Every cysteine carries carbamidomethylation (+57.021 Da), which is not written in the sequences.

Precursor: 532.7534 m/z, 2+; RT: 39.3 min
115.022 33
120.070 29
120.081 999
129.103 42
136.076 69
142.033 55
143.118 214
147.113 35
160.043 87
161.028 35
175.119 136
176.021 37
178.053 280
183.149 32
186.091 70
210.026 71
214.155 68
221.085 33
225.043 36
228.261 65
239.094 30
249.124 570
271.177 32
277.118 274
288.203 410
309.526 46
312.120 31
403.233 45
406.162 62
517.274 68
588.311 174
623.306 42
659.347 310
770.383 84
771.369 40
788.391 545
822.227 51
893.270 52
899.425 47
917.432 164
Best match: FEEAANDLR - high
Calculated monoisotopic mass: 1063.4934 Da
Precursor error: -1.1 ppm
Share of listed intensity explained: 72%
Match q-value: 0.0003
From protein: STI1 domain-containing protein (LOC112452499, A0A6J1PG25)
Protein positions: 200-208
Neutral mass: 1063.492 Da
Order taken from the database: none
Fragment ions: 175.119 (y1); 288.203 (y2); 403.233 (y3); 517.274 (y4); 588.311 (y5); 659.347 (y6); 788.391 (y7); 917.432 (y8); 277.118 (b2); 406.162 (b3); 271.177 (y2-NH3); 770.383 (y7-H2O); 771.369 (y7-NH3); 899.425 (y8-H2O); 249.124 (a2); 120.081 (imm(F))

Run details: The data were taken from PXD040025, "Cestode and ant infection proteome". Organism of origin: Temnothorax nylanderi. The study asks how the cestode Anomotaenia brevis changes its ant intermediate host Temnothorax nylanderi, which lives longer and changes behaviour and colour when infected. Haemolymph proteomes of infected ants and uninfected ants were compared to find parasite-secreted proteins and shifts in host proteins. Proteolysis was carried out with trypsin. Note that the data were acquired on Q Exactive HF with HCD fragmentation.